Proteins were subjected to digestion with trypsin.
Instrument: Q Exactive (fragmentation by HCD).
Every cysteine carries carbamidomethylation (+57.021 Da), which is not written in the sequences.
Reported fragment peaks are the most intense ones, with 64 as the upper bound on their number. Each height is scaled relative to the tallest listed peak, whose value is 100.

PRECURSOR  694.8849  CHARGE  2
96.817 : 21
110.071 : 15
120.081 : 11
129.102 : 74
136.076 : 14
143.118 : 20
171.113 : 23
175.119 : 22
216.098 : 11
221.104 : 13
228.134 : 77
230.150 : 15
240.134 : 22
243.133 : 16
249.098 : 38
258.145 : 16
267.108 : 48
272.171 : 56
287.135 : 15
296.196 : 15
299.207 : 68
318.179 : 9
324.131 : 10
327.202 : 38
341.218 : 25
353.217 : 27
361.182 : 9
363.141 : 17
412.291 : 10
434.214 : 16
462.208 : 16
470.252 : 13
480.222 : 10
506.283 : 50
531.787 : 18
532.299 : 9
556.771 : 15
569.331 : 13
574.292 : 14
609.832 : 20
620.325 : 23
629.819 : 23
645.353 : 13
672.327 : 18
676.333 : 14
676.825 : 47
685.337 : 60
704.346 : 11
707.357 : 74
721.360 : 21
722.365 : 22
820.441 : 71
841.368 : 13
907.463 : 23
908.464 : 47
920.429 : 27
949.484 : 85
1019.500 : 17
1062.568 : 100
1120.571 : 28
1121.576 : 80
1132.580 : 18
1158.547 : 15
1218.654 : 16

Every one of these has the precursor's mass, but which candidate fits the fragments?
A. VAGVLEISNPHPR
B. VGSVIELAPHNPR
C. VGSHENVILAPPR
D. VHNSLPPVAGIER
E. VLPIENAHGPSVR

The answer is A.

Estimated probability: 0.99
Ions assigned:
- immonium H, 110.071
- a2, 143.118
- b2, 171.113
- y1, 175.119
- b3, 228.134
- int(LE), 243.133
- y2, 272.171
- a4, 299.207
- b4, 327.202
- int(AGVL), 341.218
- y4, 506.283
- y9²⁺, 531.787
- b6, 569.331
- y11²⁺, 609.832
- y5, 620.325
- y12²⁺, 645.353
- y6, 707.357
- y7, 820.441
- y8, 949.484
- y9, 1062.568
- y11, 1218.654
Probably mixed in: EHGGVSVFGGVGER (2+, m/z 693.84): b2 267.108, b3 324.131, y3 361.182, b5 480.222, y6 574.292, y7 721.360, y9 907.463, y12 1120.571